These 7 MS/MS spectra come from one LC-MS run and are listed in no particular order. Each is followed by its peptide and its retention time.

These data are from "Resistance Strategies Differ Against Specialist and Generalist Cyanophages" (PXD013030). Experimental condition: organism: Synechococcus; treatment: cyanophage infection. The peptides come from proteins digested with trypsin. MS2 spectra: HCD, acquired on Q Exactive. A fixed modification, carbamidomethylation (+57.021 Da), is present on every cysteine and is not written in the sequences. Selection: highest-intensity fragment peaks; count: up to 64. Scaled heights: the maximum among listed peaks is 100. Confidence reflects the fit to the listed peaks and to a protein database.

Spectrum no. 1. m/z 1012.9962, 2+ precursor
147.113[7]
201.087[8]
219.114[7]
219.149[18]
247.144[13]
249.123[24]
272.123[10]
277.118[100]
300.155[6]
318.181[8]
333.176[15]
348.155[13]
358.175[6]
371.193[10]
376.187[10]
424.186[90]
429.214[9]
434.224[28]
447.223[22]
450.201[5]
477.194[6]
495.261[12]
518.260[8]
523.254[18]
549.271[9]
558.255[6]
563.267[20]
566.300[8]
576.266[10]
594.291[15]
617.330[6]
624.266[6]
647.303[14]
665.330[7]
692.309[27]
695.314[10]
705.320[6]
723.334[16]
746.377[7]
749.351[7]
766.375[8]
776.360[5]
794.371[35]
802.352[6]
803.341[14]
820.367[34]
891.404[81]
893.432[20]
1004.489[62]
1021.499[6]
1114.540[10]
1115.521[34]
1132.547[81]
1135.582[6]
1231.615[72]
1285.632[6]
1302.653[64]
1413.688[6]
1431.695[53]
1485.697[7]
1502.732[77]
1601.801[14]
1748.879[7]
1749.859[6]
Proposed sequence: FEFVAEAVQLAQEETGEK
Confidence in the match: 99%
Next best: none
Annotation:
147.113[7] (y1+)
201.087[8] (internal AE)
219.114[7] (?)
219.149[18] (internal FV-CO)
247.144[13] (internal FV)
249.123[24] (a2+)
272.123[10] (internal AEA)
277.118[100] (b2+)
300.155[6] (internal VAE)
318.181[8] (internal FVA)
333.176[15] (y3+)
348.155[13] (?)
358.175[6] (internal EFV-H2O)
371.193[10] (internal VAEA)
376.187[10] (internal EFV)
424.186[90] (b3+)
429.214[9] (?)
434.224[28] (y4+)
447.223[22] (internal EFVA)
450.201[5] (?)
477.194[6] (?)
495.261[12] (a4+)
518.260[8] (?)
523.254[18] (b4+)
549.271[9] (?)
558.255[6] (?)
563.267[20] (y5+)
566.300[8] (a5+)
576.266[10] (?)
594.291[15] (b5+)
617.330[6] (?)
624.266[6] (?)
647.303[14] (?)
665.330[7] (?)
692.309[27] (y6+)
695.314[10] (?)
705.320[6] (b6-H2O+)
723.334[16] (b6+)
746.377[7] (?)
749.351[7] (?)
766.375[8] (a7+)
776.360[5] (b7-H2O+)
794.371[35] (b7+)
802.352[6] (y7-H2O+)
803.341[14] (y7-NH3+)
820.367[34] (y7+)
891.404[81] (y8+)
893.432[20] (b8+)
1004.489[62] (y9+)
1021.499[6] (b9+)
1114.540[10] (y10-H2O+)
1115.521[34] (y10-NH3+)
1132.547[81] (y10+)
1135.582[6] (?)
1231.615[72] (y11+)
1285.632[6] (y12-NH3+)
1302.653[64] (y12+)
1413.688[6] (y13-H2O+)
1431.695[53] (y13+)
1485.697[7] (y14-NH3+)
1502.732[77] (y14+)
1601.801[14] (y15+)
1748.879[7] (y16+)
1749.859[6] (?)
Recorded at 227.1 min

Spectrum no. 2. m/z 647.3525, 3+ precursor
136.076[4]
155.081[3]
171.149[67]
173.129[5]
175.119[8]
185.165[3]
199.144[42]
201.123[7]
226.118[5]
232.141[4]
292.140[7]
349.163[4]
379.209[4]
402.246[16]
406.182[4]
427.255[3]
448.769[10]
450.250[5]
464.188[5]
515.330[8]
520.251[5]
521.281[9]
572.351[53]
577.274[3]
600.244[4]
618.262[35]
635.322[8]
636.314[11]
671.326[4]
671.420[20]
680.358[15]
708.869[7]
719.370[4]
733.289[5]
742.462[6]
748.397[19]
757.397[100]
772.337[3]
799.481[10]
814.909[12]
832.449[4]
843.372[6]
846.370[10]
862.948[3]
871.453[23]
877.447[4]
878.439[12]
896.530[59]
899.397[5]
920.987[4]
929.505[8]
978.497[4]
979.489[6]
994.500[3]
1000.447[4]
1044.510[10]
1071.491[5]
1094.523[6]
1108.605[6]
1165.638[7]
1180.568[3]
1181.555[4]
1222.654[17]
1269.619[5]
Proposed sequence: VVIDPGHGGPDPGAVGIGGLR
Confidence in the match: 99%
Next best: none
Annotation:
136.076[4] (?)
155.081[3] (internal PG)
171.149[67] (a2+)
173.129[5] (?)
175.119[8] (y1+)
185.165[3] (?)
199.144[42] (b2+)
201.123[7] (?)
226.118[5] (internal PGA)
232.141[4] (?)
292.140[7] (internal PGH)
349.163[4] (internal PGHG)
379.209[4] (?)
402.246[16] (y4+)
406.182[4] (internal PGHGG)
427.255[3] (b4+)
448.769[10] (y10++)
450.250[5] (?)
464.188[5] (?)
515.330[8] (y5+)
520.251[5] (?)
521.281[9] (?)
572.351[53] (y6+)
577.274[3] (?)
600.244[4] (?)
618.262[35] (?)
635.322[8] (?)
636.314[11] (?)
671.326[4] (?)
671.420[20] (y7+)
680.358[15] (y15++)
708.869[7] (y16++)
719.370[4] (?)
733.289[5] (?)
742.462[6] (y8+)
748.397[19] (y17-H2O++)
757.397[100] (y17++)
772.337[3] (?)
799.481[10] (y9+)
814.909[12] (y18++)
832.449[4] (?)
843.372[6] (?)
846.370[10] (?)
862.948[3] (?)
871.453[23] (y19++)
877.447[4] (?)
878.439[12] (?)
896.530[59] (y10+)
899.397[5] (?)
920.987[4] (y20++)
929.505[8] (?)
978.497[4] (?)
979.489[6] (?)
994.500[3] (?)
1000.447[4] (?)
1044.510[10] (b11+)
1071.491[5] (?)
1094.523[6] (?)
1108.605[6] (y12+)
1165.638[7] (y13+)
1180.568[3] (b13-H2O+)
1181.555[4] (?)
1222.654[17] (y14+)
1269.619[5] (b14+)
Recorded at 147.8 min

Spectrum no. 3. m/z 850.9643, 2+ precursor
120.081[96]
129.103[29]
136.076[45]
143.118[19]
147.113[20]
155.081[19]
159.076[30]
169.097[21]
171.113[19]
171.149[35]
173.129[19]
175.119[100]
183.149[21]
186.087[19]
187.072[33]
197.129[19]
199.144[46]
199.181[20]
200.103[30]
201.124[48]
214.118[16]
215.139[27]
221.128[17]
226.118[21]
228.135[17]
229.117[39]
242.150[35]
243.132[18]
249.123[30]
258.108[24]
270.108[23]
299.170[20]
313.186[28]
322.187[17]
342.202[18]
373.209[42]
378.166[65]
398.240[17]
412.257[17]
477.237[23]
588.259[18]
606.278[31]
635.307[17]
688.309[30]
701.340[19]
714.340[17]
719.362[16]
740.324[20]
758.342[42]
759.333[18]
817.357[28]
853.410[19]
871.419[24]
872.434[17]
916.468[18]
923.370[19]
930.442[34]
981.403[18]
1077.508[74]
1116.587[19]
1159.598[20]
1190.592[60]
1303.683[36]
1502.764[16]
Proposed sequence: VVAQLLFLEAEDPEK
Confidence in the match: 99%
Next best: none
Annotation:
120.081[96] (immonium F)
129.103[29] (y1-H2O+)
136.076[45] (?)
143.118[19] (?)
147.113[20] (y1+)
155.081[19] (?)
159.076[30] (?)
169.097[21] (?)
171.113[19] (?)
171.149[35] (a2+)
173.129[19] (?)
175.119[100] (?)
183.149[21] (?)
186.087[19] (?)
187.072[33] (?)
197.129[19] (?)
199.144[46] (b2+)
199.181[20] (?)
200.103[30] (?)
201.124[48] (?)
214.118[16] (?)
215.139[27] (?)
221.128[17] (?)
226.118[21] (?)
228.135[17] (?)
229.117[39] (?)
242.150[35] (?)
243.132[18] (?)
249.123[30] (?)
258.108[24] (?)
270.108[23] (?)
299.170[20] (internal VAQ)
313.186[28] (internal AQL)
322.187[17] (?)
342.202[18] (?)
373.209[42] (y3+)
378.166[65] (?)
398.240[17] (b4+)
412.257[17] (internal VAQL)
477.237[23] (?)
588.259[18] (?)
606.278[31] (?)
635.307[17] (?)
688.309[30] (y6+)
701.340[19] (?)
714.340[17] (?)
719.362[16] (?)
740.324[20] (?)
758.342[42] (?)
759.333[18] (?)
817.357[28] (y7+)
853.410[19] (?)
871.419[24] (?)
872.434[17] (?)
916.468[18] (?)
923.370[19] (?)
930.442[34] (y8+)
981.403[18] (?)
1077.508[74] (y9+)
1116.587[19] (?)
1159.598[20] (?)
1190.592[60] (y10+)
1303.683[36] (y11+)
1502.764[16] (y13+)
Recorded at 205.9 min

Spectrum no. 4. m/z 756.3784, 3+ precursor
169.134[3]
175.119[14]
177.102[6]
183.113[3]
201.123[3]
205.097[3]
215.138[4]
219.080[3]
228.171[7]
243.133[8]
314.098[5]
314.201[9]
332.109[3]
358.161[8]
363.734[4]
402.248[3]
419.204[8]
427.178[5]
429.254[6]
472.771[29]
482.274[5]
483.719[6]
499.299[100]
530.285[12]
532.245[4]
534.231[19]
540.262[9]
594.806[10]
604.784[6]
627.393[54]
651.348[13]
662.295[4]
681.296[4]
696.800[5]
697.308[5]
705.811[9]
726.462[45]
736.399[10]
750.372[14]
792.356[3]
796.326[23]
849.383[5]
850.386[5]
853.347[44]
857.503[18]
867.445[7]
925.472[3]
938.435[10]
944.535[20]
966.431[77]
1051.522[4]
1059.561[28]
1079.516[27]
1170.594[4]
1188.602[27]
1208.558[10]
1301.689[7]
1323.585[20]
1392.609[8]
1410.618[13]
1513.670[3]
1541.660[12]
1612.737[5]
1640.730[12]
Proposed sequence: RFDDFDGLLDDSMIKPVQR
Confidence in the match: 99%
Next best: none
Annotation:
169.134[3] (?)
175.119[14] (y1+)
177.102[6] (?)
183.113[3] (?)
201.123[3] (?)
205.097[3] (?)
215.138[4] (?)
219.080[3] (internal SM)
228.171[7] (?)
243.133[8] (?)
314.098[5] (?)
314.201[9] (y5++)
332.109[3] (?)
358.161[8] (?)
363.734[4] (?)
402.248[3] (y3+)
419.204[8] (b3+)
427.178[5] (b7++)
429.254[6] (?)
472.771[29] (?)
482.274[5] (y4-NH3+)
483.719[6] (b8++)
499.299[100] (y4+)
530.285[12] (?)
532.245[4] (?)
534.231[19] (b4+)
540.262[9] (b9++)
594.806[10] (y10++)
604.784[6] (?)
627.393[54] (y5+)
651.348[13] (y11++)
662.295[4] (?)
681.296[4] (b5+)
696.800[5] (?)
697.308[5] (?)
705.811[9] (?)
726.462[45] (?)
736.399[10] (y13++)
750.372[14] (precursor-H2O+++)
792.356[3] (?)
796.326[23] (b6+)
849.383[5] (?)
850.386[5] (?)
853.347[44] (b7+)
857.503[18] (?)
867.445[7] (y15++)
925.472[3] (?)
938.435[10] (a8+)
944.535[20] (?)
966.431[77] (b8+)
1051.522[4] (a9+)
1059.561[28] (?)
1079.516[27] (b9+)
1170.594[4] (y10-H2O+)
1188.602[27] (y10+)
1208.558[10] (?)
1301.689[7] (y11+)
1323.585[20] (?)
1392.609[8] (?)
1410.618[13] (?)
1513.670[3] (?)
1541.660[12] (?)
1612.737[5] (a14+)
1640.730[12] (b14+)
Recorded at 186.6 min

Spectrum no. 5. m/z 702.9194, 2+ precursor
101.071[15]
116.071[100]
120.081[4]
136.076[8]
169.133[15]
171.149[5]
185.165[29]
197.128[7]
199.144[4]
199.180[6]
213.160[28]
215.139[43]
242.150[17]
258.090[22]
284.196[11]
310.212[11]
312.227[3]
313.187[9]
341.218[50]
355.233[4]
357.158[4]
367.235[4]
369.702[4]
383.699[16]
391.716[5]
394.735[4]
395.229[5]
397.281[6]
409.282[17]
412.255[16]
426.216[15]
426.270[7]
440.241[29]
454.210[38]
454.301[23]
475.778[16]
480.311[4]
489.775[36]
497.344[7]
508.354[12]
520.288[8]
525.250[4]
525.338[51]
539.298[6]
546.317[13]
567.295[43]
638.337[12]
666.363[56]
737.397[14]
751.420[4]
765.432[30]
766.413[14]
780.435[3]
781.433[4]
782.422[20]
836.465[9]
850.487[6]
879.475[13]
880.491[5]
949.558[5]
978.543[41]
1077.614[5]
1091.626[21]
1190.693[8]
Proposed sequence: VLQLAPCPVLVVP
Confidence in the match: 99%
Next best: none
Annotation:
101.071[15] (immonium Q)
116.071[100] (y1+)
120.081[4] (?)
136.076[8] (?)
169.133[15] (?)
171.149[5] (internal VV-CO)
185.165[29] (a2+)
197.128[7] (y2-H2O+)
199.144[4] (internal VV)
199.180[6] (?)
213.160[28] (b2+)
215.139[43] (y2+)
242.150[17] (internal LQ)
258.090[22] (internal PC)
284.196[11] (?)
310.212[11] (internal PVL)
312.227[3] (internal VLV)
313.187[9] (internal QLA)
341.218[50] (b3+)
355.233[4] (internal LQL)
357.158[4] (internal CPV)
367.235[4] (?)
369.702[4] (?)
383.699[16] (?)
391.716[5] (?)
394.735[4] (?)
395.229[5] (?)
397.281[6] (?)
409.282[17] (y4-H2O+)
412.255[16] (?)
426.216[15] (?)
426.270[7] (internal LQLA)
440.241[29] (?)
454.210[38] (internal PCPV)
454.301[23] (b4+)
475.778[16] (?)
480.311[4] (?)
489.775[36] (?)
497.344[7] (a5+)
508.354[12] (?)
520.288[8] (?)
525.250[4] (?)
525.338[51] (b5+)
539.298[6] (?)
546.317[13] (?)
567.295[43] (internal PCPVL)
638.337[12] (?)
666.363[56] (internal PCPVLV)
737.397[14] (?)
751.420[4] (?)
765.432[30] (?)
766.413[14] (?)
780.435[3] (?)
781.433[4] (?)
782.422[20] (b7+)
836.465[9] (?)
850.487[6] (?)
879.475[13] (b8+)
880.491[5] (y8+)
949.558[5] (?)
978.543[41] (b9+)
1077.614[5] (?)
1091.626[21] (b10+)
1190.693[8] (b11+)
Recorded at 217.9 min

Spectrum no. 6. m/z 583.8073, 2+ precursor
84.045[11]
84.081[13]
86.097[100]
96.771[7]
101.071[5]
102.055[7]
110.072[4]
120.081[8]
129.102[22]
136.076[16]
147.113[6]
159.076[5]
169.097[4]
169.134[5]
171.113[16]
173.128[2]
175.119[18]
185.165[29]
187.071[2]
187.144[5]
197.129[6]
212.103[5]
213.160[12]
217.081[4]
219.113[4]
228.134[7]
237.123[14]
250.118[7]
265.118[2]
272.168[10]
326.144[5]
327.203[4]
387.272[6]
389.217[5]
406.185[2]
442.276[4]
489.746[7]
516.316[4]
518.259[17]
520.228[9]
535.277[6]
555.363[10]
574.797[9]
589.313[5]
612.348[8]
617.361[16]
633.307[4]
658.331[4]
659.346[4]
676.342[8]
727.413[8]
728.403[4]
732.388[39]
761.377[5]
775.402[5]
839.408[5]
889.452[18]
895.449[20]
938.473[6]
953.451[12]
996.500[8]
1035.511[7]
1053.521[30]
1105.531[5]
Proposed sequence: IGTYDTELVR
Confidence in the match: 99%
Next best: none
Annotation:
84.045[11] (immonium E-H2O)
84.081[13] (?)
86.097[100] (immonium L/I)
96.771[7] (?)
101.071[5] (?)
102.055[7] (immonium E)
110.072[4] (?)
120.081[8] (?)
129.102[22] (?)
136.076[16] (immonium Y)
147.113[6] (?)
159.076[5] (internal GT)
169.097[4] (?)
169.134[5] (?)
171.113[16] (b2+)
173.128[2] (?)
175.119[18] (y1+)
185.165[29] (internal LV-CO)
187.071[2] (?)
187.144[5] (?)
197.129[6] (?)
212.103[5] (?)
213.160[12] (internal LV)
217.081[4] (internal DT)
219.113[4] (?)
228.134[7] (?)
237.123[14] (internal TY-CO)
250.118[7] (?)
265.118[2] (internal TY)
272.168[10] (?)
326.144[5] (?)
327.203[4] (?)
387.272[6] (y3+)
389.217[5] (?)
406.185[2] (?)
442.276[4] (?)
489.746[7] (y8-H2O++)
516.316[4] (y4+)
518.259[17] (y9-H2O++)
520.228[9] (?)
535.277[6] (?)
555.363[10] (?)
574.797[9] (precursor-H2O++)
589.313[5] (?)
612.348[8] (?)
617.361[16] (y5+)
633.307[4] (?)
658.331[4] (?)
659.346[4] (?)
676.342[8] (?)
727.413[8] (?)
728.403[4] (?)
732.388[39] (y6+)
761.377[5] (?)
775.402[5] (?)
839.408[5] (?)
889.452[18] (?)
895.449[20] (y7+)
938.473[6] (?)
953.451[12] (?)
996.500[8] (y8+)
1035.511[7] (y9-H2O+)
1053.521[30] (y9+)
1105.531[5] (?)
Recorded at 121.2 min

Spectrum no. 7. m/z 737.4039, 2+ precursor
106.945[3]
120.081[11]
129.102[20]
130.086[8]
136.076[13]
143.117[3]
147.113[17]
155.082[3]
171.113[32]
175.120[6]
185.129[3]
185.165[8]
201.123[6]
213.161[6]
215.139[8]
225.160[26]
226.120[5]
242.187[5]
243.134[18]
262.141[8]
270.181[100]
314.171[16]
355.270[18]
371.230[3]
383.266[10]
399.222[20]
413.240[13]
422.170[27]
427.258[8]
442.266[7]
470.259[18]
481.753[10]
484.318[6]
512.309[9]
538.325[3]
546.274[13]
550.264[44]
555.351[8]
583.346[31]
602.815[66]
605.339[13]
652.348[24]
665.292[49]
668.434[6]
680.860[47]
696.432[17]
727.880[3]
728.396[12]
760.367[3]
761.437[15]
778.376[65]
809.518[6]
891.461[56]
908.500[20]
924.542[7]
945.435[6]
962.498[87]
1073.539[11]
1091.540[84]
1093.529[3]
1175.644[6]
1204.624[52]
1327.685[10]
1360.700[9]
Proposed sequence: IGVLEALIDKCDK
Confidence in the match: 99%
Next best: none
Annotation:
106.945[3] (?)
120.081[11] (?)
129.102[20] (y1-H2O+)
130.086[8] (y1-NH3+)
136.076[13] (?)
143.117[3] (a2+)
147.113[17] (y1+)
155.082[3] (?)
171.113[32] (b2+)
175.120[6] (?)
185.129[3] (internal AL)
185.165[8] (internal VL-CO)
201.123[6] (?)
213.161[6] (internal VL)
215.139[8] (internal LE-CO)
225.160[26] (?)
226.120[5] (?)
242.187[5] (a3+)
243.134[18] (internal LE)
262.141[8] (y2+)
270.181[100] (b3+)
314.171[16] (internal LEA)
355.270[18] (a4+)
371.230[3] (?)
383.266[10] (b4+)
399.222[20] (internal GVLE)
413.240[13] (internal VLEA)
422.170[27] (y3+)
427.258[8] (internal LEAL)
442.266[7] (?)
470.259[18] (?)
481.753[10] (y8++)
484.318[6] (?)
512.309[9] (b5+)
538.325[3] (?)
546.274[13] (y9++)
550.264[44] (y4+)
555.351[8] (a6+)
583.346[31] (b6+)
602.815[66] (y10++)
605.339[13] (?)
652.348[24] (y11++)
665.292[49] (y5+)
668.434[6] (a7+)
680.860[47] (y12++)
696.432[17] (b7+)
727.880[3] (?)
728.396[12] (precursor-H2O++)
760.367[3] (y6-H2O+)
761.437[15] (?)
778.376[65] (y6+)
809.518[6] (b8+)
891.461[56] (y7+)
908.500[20] (?)
924.542[7] (b9+)
945.435[6] (?)
962.498[87] (y8+)
1073.539[11] (y9-H2O+)
1091.540[84] (y9+)
1093.529[3] (?)
1175.644[6] (?)
1204.624[52] (y10+)
1327.685[10] (b12+)
1360.700[9] (?)
Recorded at 177.4 min